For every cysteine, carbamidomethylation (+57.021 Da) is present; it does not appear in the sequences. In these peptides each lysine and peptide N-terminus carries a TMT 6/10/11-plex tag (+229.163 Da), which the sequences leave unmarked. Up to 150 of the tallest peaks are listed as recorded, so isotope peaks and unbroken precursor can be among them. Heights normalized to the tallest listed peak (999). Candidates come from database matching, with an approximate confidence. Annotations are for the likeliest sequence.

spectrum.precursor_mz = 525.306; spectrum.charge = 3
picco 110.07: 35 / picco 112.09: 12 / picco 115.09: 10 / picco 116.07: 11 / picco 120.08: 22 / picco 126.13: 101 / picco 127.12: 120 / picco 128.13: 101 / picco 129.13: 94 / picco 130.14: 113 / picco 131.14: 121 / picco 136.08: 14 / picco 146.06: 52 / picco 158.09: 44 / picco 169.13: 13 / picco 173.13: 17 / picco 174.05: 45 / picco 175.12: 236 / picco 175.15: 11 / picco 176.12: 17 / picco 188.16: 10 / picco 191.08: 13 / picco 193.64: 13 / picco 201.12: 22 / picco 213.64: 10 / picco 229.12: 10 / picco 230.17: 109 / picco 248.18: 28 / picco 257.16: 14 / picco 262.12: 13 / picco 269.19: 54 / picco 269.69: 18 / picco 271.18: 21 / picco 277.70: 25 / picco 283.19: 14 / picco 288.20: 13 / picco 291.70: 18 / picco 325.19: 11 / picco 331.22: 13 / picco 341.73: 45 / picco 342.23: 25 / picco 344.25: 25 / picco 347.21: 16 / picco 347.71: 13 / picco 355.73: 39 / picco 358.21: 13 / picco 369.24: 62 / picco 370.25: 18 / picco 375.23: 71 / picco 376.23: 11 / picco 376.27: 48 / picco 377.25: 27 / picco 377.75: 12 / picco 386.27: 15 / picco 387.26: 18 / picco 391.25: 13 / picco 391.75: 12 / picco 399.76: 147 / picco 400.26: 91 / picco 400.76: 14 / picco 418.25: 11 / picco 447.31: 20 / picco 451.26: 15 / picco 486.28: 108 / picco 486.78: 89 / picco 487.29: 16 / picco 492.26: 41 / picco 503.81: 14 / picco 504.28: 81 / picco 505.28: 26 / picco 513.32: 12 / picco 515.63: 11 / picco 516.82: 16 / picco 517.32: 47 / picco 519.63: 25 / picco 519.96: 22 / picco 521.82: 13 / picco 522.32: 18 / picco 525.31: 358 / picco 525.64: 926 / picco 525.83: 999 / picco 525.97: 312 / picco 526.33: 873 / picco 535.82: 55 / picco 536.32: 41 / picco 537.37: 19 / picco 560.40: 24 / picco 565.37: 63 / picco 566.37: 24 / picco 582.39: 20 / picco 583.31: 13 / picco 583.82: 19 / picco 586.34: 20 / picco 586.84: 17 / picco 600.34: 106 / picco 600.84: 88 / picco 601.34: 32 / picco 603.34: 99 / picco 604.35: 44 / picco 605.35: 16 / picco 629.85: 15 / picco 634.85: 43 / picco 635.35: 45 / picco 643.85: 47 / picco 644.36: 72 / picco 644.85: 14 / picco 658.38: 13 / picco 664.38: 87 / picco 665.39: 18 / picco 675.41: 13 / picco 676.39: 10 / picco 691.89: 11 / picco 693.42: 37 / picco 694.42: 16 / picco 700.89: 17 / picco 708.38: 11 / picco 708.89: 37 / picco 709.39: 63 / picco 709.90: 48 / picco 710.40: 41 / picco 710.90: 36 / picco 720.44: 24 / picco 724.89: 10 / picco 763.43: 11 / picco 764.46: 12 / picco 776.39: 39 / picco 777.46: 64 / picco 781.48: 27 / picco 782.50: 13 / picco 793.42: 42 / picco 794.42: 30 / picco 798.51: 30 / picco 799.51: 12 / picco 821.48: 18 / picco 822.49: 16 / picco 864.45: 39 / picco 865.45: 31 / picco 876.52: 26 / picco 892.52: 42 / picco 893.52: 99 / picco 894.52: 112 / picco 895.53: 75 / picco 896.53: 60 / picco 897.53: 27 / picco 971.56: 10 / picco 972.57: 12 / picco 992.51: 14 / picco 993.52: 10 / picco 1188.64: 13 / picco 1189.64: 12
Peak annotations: 112.09 -> immonium R-NH3; 126.13 -> tag reporter; 127.12 -> tag reporter; 128.13 -> tag reporter; 129.13 -> tag reporter; 130.14 -> tag reporter; 131.14 -> tag reporter; 158.09 -> y1-NH3; 173.13 -> internal SL-CO; 175.12 -> y1; 176.12 -> y1 13C; 193.64 -> b1(2+); 201.12 -> internal SL; 229.12 -> internal VE; 230.17 -> whole tag; 262.12 -> internal AW[Trp->Kynurenin]; 271.18 -> y2-NH3; 283.19 -> b3-NH3(2+); 288.20 -> y2; 291.70 -> b3(2+); 325.19 -> internal PVQ; 347.21 -> b4-NH3(2+); 347.71 -> b4-NH3(2+) 13C; 355.73 -> b4(2+); 358.21 -> y3-NH3; 375.23 -> y3; 376.23 -> y3 13C; 386.27 -> b1; 391.25 -> b5(2+); 391.75 -> b5(2+) 13C; 486.28 -> b6(2+); 486.78 -> b6(2+) 13C; 487.29 -> b6(2+) 13C2; 504.28 -> y4; 505.28 -> y4 13C; 525.31 -> precursor(3+); 535.82 -> b7(2+); 536.32 -> b7(2+) 13C; 565.37 -> b3-NH3; 566.37 -> b3-NH3 13C; 582.39 -> b3; 600.34 -> b8(2+); 600.84 -> b8(2+) 13C; 601.34 -> b8(2+) 13C2; 603.34 -> y5; 604.35 -> y5 13C; 605.35 -> y5 13C2; 634.85 -> b9-H2O(2+); 635.35 -> b9-H2O(2+) 13C; 643.85 -> b9(2+); 644.36 -> b9(2+) 13C; 644.85 -> b9(2+) 13C2; 693.42 -> b4-NH3; 694.42 -> b4-NH3 13C; 764.46 -> b5-NH3; 776.39 -> y6-NH3; 781.48 -> b5; 793.42 -> y6; 794.42 -> y6 13C; 864.45 -> y7; 865.45 -> y7 13C; 971.56 -> b6; 972.57 -> b6 13C; 992.51 -> y8; 993.52 -> y8 13C; 1188.64 -> y10; 1189.64 -> y10 13C
Proposed peptide: RPVQAW[Trp->Kynurenin]VESLR, probability 90%
Formula: C67[13C]4H117N20[15N]O19; Calculated monoisotopic mass: 1572.8939 Da; Backbone bonds with an ion: 9 of 10; Order not fixed by the main ion series: P2-V3

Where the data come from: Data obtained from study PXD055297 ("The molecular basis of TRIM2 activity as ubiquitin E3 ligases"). Species listed for the study: Homo sapiens and Mus musculus. The sample: method: TMT isobaric labelling, high pH reversed-phase fractionation, nanoLC-MS/MS DDA; fraction: fraction 3. Protease for the digest: trypsin. The peptide ions were fragmented by HCD.